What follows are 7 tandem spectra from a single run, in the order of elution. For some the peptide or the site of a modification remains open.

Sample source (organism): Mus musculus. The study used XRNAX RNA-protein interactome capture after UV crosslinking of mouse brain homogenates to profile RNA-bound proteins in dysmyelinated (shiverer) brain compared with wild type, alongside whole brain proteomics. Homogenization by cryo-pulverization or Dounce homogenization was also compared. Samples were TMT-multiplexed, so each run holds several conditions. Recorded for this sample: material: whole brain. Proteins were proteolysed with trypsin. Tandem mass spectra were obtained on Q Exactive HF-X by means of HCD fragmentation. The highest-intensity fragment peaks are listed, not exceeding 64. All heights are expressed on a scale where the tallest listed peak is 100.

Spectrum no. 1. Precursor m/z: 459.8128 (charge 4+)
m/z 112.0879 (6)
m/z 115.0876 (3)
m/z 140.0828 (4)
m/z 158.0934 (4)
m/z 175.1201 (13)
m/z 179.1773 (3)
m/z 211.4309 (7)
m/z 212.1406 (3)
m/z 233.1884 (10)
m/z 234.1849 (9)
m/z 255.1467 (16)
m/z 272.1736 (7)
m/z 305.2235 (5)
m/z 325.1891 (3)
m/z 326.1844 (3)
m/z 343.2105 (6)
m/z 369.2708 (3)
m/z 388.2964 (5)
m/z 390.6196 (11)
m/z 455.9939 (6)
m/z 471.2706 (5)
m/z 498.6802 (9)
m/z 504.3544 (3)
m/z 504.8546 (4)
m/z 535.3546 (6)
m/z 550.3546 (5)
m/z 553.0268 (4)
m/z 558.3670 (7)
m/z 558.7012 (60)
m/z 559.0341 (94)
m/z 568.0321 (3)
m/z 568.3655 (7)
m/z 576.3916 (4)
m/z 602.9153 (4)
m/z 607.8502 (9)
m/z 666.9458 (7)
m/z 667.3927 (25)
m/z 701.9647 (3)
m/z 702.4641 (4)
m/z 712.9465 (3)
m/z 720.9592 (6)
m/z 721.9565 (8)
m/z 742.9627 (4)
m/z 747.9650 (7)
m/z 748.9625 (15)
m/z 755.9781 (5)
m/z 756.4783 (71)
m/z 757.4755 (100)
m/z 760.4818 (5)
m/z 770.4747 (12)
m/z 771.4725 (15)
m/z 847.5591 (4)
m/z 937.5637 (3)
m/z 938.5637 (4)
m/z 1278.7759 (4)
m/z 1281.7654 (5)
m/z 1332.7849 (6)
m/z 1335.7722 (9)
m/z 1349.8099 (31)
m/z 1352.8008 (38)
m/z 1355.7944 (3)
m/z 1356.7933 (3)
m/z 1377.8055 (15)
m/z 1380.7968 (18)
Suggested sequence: (+304.21)-K(+304.21)K(+304.21)PVQAPR (confidence 90%)
Theoretical neutral mass: 1835.1927 Da
Precursor mass error: +16.0 ppm
Matched intensity: 11%
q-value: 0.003
Stretches of unproven order: P3-V4
Peaks accounted for:
667.3927 y6
255.1467 y2-NH3
175.1201 y1
272.1736 y2
112.0879 R-NH3 immonium
343.2105 y3
471.2706 y4
550.3546 y7 2+
158.0934 y1-NH3
326.1844 y3-NH3

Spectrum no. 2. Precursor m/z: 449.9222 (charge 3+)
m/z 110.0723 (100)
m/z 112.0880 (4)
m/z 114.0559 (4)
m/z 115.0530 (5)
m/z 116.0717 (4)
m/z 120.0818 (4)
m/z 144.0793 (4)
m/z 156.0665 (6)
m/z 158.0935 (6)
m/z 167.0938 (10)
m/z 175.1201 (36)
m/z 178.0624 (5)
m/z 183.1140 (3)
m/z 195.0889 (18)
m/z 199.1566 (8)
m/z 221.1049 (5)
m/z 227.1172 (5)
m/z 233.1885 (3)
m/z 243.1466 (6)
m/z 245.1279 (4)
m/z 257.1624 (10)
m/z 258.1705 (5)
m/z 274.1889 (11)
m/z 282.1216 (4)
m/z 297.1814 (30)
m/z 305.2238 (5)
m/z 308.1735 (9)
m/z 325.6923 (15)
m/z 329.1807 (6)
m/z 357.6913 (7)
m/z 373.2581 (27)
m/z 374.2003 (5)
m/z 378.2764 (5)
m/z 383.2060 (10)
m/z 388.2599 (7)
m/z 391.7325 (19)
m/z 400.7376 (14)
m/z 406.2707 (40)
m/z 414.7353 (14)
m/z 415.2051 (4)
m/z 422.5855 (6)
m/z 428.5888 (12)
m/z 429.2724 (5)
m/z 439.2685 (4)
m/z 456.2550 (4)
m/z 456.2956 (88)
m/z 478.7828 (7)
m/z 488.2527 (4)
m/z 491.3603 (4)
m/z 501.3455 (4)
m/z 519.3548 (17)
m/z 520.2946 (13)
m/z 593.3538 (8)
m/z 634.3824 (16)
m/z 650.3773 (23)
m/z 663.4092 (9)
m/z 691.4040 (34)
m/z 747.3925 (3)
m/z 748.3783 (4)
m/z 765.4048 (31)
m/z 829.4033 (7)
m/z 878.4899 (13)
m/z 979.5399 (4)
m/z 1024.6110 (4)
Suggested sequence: (+304.21)-TLDGHM(+15.99)VVR (confidence 99%)
Theoretical neutral mass: 1346.7301 Da
Precursor mass error: +10.9 ppm
Matched intensity: 67%
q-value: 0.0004
Stretches of unproven order: T1-L2
Peaks accounted for:
110.0723 H immonium
456.2956 y4-CH4SO
175.1201 y1
691.4040 b4
765.4048 y7-CH4SO
297.1814 y5-CH4SO 2+
373.2581 y3
650.3773 y6-CH4SO
519.3548 b2
634.3824 b3
325.6923 y6-CH4SO 2+
414.7353 b5 2+
520.2946 y4
878.4899 y8-CH4SO
428.5888 prec-CH4SO 3+
274.1889 y2
383.2060 y7-CH4SO 2+
257.1624 y2-NH3
593.3538 y5-CH4SO
829.4033 y7
357.6913 y6 2+
329.1807 y5 2+
158.0935 y1-NH3
415.2051 y7 2+
488.2527 b6 2+
112.0880 R-NH3 immonium

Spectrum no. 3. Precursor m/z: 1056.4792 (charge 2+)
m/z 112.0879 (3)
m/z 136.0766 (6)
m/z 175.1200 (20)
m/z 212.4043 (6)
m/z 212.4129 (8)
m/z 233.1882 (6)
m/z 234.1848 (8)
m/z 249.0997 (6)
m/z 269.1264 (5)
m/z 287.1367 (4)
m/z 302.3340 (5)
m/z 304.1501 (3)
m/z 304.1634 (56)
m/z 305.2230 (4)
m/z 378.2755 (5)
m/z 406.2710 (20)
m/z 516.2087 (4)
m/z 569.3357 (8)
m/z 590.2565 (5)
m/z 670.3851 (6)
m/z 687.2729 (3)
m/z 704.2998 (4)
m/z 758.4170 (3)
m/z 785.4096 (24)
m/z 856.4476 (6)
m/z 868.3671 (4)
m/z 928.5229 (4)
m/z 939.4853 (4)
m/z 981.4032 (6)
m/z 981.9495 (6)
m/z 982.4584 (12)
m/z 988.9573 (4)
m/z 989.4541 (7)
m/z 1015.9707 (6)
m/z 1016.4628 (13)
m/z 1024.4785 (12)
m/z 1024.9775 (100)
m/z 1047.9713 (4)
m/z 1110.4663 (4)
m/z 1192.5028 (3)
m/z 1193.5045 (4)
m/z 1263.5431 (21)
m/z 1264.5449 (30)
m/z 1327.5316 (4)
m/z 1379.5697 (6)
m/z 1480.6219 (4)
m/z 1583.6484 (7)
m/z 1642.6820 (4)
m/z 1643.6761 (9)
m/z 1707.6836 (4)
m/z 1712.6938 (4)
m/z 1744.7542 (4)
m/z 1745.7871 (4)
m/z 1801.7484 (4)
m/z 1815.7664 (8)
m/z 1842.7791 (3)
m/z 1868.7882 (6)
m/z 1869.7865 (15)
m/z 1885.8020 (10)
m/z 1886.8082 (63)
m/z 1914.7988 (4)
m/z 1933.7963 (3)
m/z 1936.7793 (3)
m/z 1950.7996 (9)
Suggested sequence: (+304.21)-TYTDAM(+15.99)QNYNGNDER (confidence 99%)
Theoretical neutral mass: 2110.9187 Da
Precursor mass error: +11.9 ppm
Matched intensity: 41%
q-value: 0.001
Stretches of unproven order: M6-Q7, N8-Y9, G11-D13
Peaks accounted for:
304.1634 y2
1264.5449 y11-CH4SO isotope
785.4096 b4
1263.5431 y11-CH4SO
175.1200 y1
406.2710 b1
1024.4785 prec-CH4SO 2+
569.3357 b2
670.3851 b3
981.4032 y8
136.0766 Y immonium
856.4476 b5
378.2755 a1
590.2565 y5
1193.5045 y10-CH4SO isotope
516.2087 y4-NH3
1642.6820 y14-CH4SO
1047.9713 prec-NH3 2+
704.2998 y6
1327.5316 y11
287.1367 y2-NH3
939.4853 b6-CH4SO
1192.5028 y10-CH4SO
687.2729 y6-NH3
112.0879 R-NH3 immonium

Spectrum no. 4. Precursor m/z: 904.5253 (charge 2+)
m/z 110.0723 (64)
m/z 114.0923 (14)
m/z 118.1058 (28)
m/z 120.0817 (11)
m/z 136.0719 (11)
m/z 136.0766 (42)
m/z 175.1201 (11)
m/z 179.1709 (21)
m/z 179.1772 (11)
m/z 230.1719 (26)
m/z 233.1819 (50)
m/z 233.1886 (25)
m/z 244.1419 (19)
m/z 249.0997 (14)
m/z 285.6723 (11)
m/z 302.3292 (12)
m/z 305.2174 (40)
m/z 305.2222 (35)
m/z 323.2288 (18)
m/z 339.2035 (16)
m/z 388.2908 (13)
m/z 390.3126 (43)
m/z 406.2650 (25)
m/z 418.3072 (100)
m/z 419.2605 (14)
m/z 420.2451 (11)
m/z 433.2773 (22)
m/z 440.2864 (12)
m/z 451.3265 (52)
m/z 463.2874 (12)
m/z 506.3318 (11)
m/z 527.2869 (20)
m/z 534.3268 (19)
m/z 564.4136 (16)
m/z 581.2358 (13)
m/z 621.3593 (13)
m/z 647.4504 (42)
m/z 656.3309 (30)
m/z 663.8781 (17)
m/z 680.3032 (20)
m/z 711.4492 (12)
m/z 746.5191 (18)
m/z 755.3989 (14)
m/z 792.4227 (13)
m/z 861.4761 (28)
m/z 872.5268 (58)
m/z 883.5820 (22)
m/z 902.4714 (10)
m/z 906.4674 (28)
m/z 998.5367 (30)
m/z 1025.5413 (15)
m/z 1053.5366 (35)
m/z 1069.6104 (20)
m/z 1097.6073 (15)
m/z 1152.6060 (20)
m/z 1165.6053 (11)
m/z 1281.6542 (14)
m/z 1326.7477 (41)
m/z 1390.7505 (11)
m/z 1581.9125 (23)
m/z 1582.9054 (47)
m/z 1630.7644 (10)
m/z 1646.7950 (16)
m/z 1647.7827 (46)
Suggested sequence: (+304.21)-LPSGSDHVM(+15.99)LK(+304.21) (confidence 90%)
Theoretical neutral mass: 1807.0159 Da
Precursor mass error: +11.1 ppm
Matched intensity: 40%
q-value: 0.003
Stretches of unproven order: P2-D6
Peaks accounted for:
418.3072 b1
110.0723 H immonium
872.5268 prec-CH4SO 2+
451.3265 y1
390.3126 a1
647.4504 y3-CH4SO
1326.7477 y10-CH4SO
305.2174 intact tag
998.5367 b7
861.4761 b6
883.5820 y5-CH4SO
1069.6104 a8
746.5191 y4-CH4SO
564.4136 y2
1097.6073 b8
711.4492 y3
1390.7505 y10

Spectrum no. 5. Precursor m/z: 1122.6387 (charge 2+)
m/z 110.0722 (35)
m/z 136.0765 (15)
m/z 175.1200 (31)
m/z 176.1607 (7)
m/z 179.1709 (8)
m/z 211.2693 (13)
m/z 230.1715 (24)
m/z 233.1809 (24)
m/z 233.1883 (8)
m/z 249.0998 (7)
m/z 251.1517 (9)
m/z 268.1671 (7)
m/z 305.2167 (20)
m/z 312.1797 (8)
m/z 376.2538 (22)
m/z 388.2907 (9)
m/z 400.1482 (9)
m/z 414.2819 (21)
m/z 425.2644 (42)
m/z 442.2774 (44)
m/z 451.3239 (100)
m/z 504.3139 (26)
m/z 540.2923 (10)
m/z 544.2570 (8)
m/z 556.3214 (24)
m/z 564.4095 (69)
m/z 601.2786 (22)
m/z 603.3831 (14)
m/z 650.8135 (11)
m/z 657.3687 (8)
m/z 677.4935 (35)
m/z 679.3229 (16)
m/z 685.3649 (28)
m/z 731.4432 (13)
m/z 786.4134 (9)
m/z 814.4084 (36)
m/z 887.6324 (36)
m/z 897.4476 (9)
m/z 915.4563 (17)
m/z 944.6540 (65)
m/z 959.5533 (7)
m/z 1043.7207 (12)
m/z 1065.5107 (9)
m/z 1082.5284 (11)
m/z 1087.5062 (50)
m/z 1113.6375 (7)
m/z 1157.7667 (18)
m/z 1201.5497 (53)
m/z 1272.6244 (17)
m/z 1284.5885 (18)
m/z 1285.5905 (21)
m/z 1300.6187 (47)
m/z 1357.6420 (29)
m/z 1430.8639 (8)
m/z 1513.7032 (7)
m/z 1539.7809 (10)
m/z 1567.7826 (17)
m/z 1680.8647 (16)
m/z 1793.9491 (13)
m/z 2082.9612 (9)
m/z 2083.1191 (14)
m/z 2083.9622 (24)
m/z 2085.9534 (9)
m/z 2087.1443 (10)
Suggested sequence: (+304.21)-HNEETGDNVGPLIIK(+304.21) (confidence 99%)
Theoretical neutral mass: 2243.2407 Da
Precursor mass error: +9.9 ppm
Matched intensity: 68%
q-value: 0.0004
Stretches of unproven order: G6-D7, P11-L12
Peaks accounted for:
451.3239 y1
564.4095 y2
944.6540 y6
1201.5497 b8
1087.5062 b7
1300.6187 b9
442.2774 b1
887.6324 y5
814.4084 b4
110.0722 H immonium
677.4935 y3
1357.6420 b10
685.3649 b3
556.3214 b2
601.2786 b8 2+
414.2819 a1
305.2167 intact tag
1157.7667 y8
1272.6244 a9
915.4563 b5
1567.7826 b12
679.3229 b10 2+
1680.8647 b13
1793.9491 b14
1043.7207 y7
650.8135 b9 2+
1539.7809 a12
786.4134 a4
897.4476 b5-H2O
657.3687 a3
544.2570 b7 2+
1430.8639 y11
1113.6375 prec-H2O 2+
268.1671 int GPL

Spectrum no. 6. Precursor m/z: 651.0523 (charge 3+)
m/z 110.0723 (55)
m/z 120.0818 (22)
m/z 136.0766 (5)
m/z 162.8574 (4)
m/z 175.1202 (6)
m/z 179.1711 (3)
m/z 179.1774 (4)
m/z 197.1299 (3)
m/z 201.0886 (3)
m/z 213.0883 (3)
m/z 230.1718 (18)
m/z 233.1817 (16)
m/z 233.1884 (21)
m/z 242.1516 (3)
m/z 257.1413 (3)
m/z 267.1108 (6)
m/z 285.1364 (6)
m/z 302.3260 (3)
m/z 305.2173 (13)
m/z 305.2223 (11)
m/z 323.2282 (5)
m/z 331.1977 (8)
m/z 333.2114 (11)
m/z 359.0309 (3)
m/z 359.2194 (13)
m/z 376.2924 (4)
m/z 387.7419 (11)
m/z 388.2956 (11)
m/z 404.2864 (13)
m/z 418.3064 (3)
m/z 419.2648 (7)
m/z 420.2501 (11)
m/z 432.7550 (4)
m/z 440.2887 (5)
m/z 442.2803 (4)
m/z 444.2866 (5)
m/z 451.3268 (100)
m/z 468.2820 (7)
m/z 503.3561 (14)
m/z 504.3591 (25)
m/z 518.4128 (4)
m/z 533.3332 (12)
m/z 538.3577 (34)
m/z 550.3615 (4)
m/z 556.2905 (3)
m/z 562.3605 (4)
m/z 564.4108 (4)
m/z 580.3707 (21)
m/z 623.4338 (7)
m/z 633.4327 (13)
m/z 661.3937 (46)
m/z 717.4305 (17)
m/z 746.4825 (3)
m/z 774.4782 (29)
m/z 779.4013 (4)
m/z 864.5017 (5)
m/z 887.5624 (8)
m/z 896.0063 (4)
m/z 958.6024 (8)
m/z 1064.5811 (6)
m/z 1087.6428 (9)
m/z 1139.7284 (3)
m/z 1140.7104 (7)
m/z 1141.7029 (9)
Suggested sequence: (+304.21)-DLQILAEFHEK(+304.21) (confidence 99%)
Theoretical neutral mass: 1950.1072 Da
Precursor mass error: +14.3 ppm
Matched intensity: 55%
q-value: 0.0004
Stretches of unproven order: none
Peaks accounted for:
451.3268 y1
110.0723 H immonium
661.3937 b3
774.4782 b4
120.0818 F immonium
580.3707 y2
717.4305 y3
305.2173 intact tag
359.2194 y3 2+
533.3332 b2
420.2501 b1
1087.6428 b7
887.5624 b5
958.6024 b6
285.1364 int FH
1064.5811 y6
267.1108 int HE
864.5017 y4
562.3605 y2-H2O
432.7550 y4 2+
201.0886 int AE
746.4825 a4
242.1516 int LQ
257.1413 int FH-CO

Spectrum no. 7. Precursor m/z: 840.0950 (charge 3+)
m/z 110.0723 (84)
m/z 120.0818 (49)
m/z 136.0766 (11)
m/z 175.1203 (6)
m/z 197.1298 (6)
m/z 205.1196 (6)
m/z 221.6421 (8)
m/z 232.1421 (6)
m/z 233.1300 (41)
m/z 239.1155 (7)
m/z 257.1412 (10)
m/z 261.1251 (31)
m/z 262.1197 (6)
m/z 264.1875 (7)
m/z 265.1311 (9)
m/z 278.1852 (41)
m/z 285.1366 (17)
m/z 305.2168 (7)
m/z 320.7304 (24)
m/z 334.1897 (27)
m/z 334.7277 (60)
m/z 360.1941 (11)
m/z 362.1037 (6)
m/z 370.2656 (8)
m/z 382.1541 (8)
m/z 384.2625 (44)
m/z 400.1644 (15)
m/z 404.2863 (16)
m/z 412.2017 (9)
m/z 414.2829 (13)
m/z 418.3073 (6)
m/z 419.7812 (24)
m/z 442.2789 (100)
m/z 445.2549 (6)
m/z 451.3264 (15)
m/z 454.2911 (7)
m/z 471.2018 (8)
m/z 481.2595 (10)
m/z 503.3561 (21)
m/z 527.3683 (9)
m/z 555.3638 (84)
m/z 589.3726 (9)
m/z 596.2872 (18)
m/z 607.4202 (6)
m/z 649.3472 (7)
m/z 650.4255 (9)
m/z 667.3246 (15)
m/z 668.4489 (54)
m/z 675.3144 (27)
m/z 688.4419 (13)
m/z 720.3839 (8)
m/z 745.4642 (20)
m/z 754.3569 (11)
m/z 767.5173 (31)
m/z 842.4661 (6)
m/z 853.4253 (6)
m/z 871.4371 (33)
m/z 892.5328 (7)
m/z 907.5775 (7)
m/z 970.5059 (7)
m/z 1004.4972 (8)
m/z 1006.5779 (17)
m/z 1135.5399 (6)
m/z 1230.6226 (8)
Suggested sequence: (+304.21)-IGGGVGFGGLEAM(+15.99)NSMAGFGGVGR (confidence 60%); else (+304.21)-IGGGVGFGGLEAMNSM(+15.99)AGFGGVGR (confidence 30%)
The peaks do not settle the modification site.
Peaks accounted for under the best match:
120.0818 F immonium
745.4642 b6
1006.5779 b9
688.4419 b5
589.3726 b4
720.3839 y8
649.3472 y7
305.2168 intact tag
892.5328 b7
445.2549 y5
418.3073 b1
1135.5399 y12-CH4SO
232.1421 y2
175.1203 y1